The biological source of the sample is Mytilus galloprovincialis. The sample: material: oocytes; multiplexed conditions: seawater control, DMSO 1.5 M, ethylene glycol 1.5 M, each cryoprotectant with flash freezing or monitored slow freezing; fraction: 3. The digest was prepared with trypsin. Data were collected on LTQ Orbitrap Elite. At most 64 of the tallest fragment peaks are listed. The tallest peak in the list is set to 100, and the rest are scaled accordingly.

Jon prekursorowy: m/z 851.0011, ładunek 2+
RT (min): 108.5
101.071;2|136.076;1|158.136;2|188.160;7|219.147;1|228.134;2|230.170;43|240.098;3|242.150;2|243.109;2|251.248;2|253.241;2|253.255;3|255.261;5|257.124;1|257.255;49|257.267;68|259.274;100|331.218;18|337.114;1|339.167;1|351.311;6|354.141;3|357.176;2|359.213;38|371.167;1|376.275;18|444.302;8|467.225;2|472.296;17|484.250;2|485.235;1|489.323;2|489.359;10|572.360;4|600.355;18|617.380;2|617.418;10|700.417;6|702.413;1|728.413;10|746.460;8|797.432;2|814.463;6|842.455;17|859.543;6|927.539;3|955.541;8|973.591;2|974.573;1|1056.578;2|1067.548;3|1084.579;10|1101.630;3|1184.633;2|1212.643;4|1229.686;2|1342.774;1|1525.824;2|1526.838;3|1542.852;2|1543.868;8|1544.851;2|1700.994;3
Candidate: unidentified